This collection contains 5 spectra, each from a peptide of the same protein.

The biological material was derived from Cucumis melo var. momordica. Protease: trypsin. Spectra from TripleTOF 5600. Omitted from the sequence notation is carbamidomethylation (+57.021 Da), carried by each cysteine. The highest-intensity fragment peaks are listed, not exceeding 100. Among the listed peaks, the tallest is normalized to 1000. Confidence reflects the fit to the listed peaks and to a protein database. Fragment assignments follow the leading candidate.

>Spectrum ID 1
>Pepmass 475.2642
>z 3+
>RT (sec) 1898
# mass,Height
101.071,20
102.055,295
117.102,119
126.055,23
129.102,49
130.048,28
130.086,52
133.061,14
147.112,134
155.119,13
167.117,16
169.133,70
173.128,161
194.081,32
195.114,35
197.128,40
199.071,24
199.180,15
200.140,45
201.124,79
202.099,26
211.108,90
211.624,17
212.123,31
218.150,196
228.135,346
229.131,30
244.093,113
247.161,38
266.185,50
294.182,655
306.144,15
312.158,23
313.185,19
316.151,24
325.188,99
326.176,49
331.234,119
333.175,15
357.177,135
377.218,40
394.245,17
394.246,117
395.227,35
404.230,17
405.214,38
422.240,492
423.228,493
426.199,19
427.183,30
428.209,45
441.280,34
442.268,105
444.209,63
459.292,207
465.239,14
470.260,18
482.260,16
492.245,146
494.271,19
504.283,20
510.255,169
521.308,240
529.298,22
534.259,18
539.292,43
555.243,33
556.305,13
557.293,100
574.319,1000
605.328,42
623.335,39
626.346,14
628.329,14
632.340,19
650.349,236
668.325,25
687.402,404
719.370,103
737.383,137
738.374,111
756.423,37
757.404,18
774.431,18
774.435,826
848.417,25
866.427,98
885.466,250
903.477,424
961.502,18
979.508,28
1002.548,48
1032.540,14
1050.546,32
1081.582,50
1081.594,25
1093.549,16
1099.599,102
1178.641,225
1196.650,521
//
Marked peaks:
- 147.112: y1 +K
- 218.150: y2 +A
- 331.234: y3 +L
- 459.292: y4 +Q
- 574.319: y5 +D
- 687.402: y6 +L
- 774.435: y7 +S
- 903.477: y8 +E
- 1002.548: y9 +V
- 1099.599: y10 +P
- 1196.650: y11 +P
- 228.135: b2 +VQ
- 325.188: b3 +P
- 422.240: b4 +P
- 521.308: b5 +V
- 650.349: b6 +E
- 737.383: b7 +S
- 1093.549: b10 +LDQ
- 129.102: y1-H2O
- 130.086: y1-NH3
- 201.124: y2-NH3
- 441.280: y4-H2O
- 442.268: y4-NH3
- 556.305: y5-H2O
- 557.293: y5-NH3
- 756.423: y7-H2O
- 757.404: y7-NH3
- 885.466: y8-H2O
- 1081.594: y10-H2O
- 1178.641: y11-H2O
- 211.108: b2-NH3
- 404.230: b4-H2O
- 405.214: b4-NH3
- 504.283: b5-NH3
- 632.340: b6-H2O
- 719.370: b7-H2O
- 200.140: a2
- 394.245: a4
- 167.117: int PP-CO
- 169.133: int PV-CO
- 195.114: int PP
- 197.128: int PV
- 244.093: int DQ
- 294.182: int PPV
- 313.185: int QLA
- 316.151: int VES
- 357.177: int LDQ
- 444.209: int SLDQ
- 470.260: int LDQL
- 510.255: int PPVES
- 101.071: imm. Q
- 102.055: imm. E
Best hit: VQPPVESLDQLAK - near certain

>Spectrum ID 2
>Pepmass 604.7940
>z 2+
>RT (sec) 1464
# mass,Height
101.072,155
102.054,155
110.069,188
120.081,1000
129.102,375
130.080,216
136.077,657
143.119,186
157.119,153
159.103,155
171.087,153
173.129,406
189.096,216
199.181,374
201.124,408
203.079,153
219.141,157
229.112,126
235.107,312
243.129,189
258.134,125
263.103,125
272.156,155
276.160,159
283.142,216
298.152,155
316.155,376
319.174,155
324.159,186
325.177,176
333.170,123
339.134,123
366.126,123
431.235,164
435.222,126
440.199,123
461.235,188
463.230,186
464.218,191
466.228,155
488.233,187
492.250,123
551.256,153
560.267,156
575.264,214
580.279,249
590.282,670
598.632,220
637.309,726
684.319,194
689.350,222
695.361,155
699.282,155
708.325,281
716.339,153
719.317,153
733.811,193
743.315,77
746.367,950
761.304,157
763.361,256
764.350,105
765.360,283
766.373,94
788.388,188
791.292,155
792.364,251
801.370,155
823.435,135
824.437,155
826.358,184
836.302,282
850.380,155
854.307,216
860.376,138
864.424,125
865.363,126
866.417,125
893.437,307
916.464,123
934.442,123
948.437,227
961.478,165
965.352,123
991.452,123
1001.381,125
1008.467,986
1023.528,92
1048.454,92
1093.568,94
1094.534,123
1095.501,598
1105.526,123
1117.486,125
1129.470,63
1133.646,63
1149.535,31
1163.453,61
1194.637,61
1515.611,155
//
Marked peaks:
- 461.235: y5
- 590.282: y6 +E
- 689.350: y7 +V
- 746.367: y8 +G
- 893.437: y9 +F
- 1008.467: y10 +D
- 1095.501: y11 +S
- 201.124: b2 +LS
- 316.155: b3 +D
- 991.452: b10
- 129.102: y1-H2O
- 173.129: a2
- 102.054: imm. E
- 120.081: imm. F
Best hit: LSDFGVEGADAK - near certain

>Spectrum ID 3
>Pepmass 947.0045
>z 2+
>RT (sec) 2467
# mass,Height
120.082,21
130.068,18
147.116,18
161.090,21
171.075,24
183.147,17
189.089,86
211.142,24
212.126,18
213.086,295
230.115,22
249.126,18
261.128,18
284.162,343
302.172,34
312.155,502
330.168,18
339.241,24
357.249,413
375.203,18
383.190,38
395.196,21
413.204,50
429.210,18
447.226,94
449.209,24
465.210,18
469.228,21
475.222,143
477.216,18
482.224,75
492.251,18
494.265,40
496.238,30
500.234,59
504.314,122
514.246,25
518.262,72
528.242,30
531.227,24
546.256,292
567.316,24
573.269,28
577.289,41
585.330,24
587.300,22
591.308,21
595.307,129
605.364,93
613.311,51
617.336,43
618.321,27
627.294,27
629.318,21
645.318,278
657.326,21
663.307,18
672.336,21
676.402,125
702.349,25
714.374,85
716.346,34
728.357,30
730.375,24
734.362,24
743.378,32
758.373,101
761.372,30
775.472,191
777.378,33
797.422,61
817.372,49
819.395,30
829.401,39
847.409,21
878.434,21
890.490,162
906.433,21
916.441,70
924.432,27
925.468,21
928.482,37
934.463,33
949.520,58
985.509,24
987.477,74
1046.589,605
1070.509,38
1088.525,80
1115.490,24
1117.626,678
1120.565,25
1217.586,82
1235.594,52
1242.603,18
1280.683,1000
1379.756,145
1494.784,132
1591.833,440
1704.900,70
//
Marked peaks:
- 357.249: y3 +PLK
- 504.314: y4 +F
- 605.364: y5 +T
- 676.402: y6 +A
- 775.472: y7 +V
- 890.490: y8 +D
- 1046.589: y10 +VG
- 1117.626: y11 +A
- 1280.683: y12 +Y
- 1379.756: y13 +V
- 1494.784: y14 +D
- 1591.833: y15 +P
- 1704.900: y16 +I
- 189.089: b2 +TS
- 302.172: b3 +I
- 514.246: b5 +PD
- 613.311: b6 +V
- 847.409: b8 +YA
- 1217.586: b12
- 339.241: y3-H2O
- 171.075: b2-H2O
- 284.162: b3-H2O
- 496.238: b5-H2O
- 595.307: b6-H2O
- 758.373: b7-H2O
- 829.401: b8-H2O
- 928.482: b9-H2O
- 985.509: b10-H2O
- 161.090: a2
- 183.147: int IP-CO
- 211.142: int IP
- 213.086: int PD
- 312.155: int PDV
- 413.204: int SIPD
- 546.256: int PDVYA
- 645.318: int PDVYAV
- 120.082: imm. F
Best hit: TSIPDVYAVGDVATFPLK - near certain

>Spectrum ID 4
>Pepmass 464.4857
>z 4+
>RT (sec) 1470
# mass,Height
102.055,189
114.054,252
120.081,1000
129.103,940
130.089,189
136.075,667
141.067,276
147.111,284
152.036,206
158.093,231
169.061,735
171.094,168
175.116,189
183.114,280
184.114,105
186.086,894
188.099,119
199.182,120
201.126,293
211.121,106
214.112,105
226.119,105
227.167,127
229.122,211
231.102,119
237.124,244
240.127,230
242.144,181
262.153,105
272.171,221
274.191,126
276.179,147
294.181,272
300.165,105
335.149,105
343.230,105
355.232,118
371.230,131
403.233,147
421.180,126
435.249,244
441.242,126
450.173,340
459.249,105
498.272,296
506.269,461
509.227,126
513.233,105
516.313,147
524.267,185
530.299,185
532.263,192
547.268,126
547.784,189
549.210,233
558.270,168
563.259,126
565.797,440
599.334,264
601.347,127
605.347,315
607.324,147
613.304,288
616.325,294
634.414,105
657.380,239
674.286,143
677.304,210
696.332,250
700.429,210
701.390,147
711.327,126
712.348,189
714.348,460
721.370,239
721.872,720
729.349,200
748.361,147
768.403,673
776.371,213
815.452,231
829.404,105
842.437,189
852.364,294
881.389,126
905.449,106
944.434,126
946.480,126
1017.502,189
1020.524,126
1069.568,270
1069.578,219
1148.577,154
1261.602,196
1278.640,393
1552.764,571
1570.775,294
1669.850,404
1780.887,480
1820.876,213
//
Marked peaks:
- 147.111: y1 +K
- 294.181: y2 +F
- 441.242: y3 +F
- 498.272: y4 +G
- 613.304: y5 +D
- 714.348: y6 +T
- 842.437: y7 +K
- 1069.568: y10 +GGI
- 599.334: y11 2+ +K
- 721.370: y13 2+ +ED
- 1570.775: y14 +E
- 524.267: y14 3+
- 1669.850: y15 +V
- 186.086: b2 +GQ
- 129.103: y1-H2O
- 696.332: y6-H2O
- 1552.764: y14-H2O
- 1780.887: y16-NH3
- 169.061: b2-NH3
- 158.093: a2
- 102.055: imm. E
- 120.081: imm. F
Best hit: GQVEEDKGGIKTDGFFK - near certain

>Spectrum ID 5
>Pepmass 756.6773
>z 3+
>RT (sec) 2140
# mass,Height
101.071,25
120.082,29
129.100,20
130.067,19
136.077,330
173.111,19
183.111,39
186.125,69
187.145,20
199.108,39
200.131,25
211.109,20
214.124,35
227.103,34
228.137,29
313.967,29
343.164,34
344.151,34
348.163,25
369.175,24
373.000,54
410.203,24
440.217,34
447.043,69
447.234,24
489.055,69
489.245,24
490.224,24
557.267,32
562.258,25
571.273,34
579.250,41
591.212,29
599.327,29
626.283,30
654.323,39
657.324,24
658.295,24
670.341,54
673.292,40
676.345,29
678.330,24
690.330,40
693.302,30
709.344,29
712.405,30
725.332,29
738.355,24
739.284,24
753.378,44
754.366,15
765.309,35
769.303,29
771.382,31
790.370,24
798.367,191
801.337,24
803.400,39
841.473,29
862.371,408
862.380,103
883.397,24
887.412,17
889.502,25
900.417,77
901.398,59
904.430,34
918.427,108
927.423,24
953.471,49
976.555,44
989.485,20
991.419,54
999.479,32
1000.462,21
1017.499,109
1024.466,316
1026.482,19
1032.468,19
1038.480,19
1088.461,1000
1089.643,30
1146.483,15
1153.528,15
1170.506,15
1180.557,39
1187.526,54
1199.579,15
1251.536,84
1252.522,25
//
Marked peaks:
- 765.309: y5
- 862.371: y6 +P
- 991.419: y7 +E
- 1088.461: y8 +P
- 1251.536: y9 +Y
- 228.137: b2 +IN
- 343.164: b3 +D
- 571.273: b5 +LD
- 670.341: b6 +V
- 771.382: b7 +T
- 918.427: b8 +M[+15.9949]
- 1017.499: b9 +V
- 1180.557: b10 +Y
- 798.367: y6-CH4SO
- 1024.466: y8-CH4SO
- 1187.526: y9-CH4SO
- 211.109: b2-NH3
- 753.378: b7-H2O
- 754.366: b7-NH3
- 900.417: b8-H2O
- 901.398: b8-NH3
- 999.479: b9-H2O
- 1000.462: b9-NH3
- 199.108: int PE-CO
- 227.103: int PE
- 136.077: imm. Y
Best hit: INDLDVTM[+15.9949]VYPEPWCM[+15.9949]PR - near certain

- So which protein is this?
  monodehydroascorbate reductase (NADH) (E5676_scaffold352G003660, A0A5D3DNM4).

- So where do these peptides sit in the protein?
  LSDFGVEGADAK (129-140), INDLDVTMVYPEPWCMPR (184-201), GQVEEDKGGIKTDGFFK (270-286), TSIPDVYAVGDVATFPLK (287-304), VQPPVESLDQLAK (413-425).

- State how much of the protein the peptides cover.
  Coverage = 78/434 residues = 18%.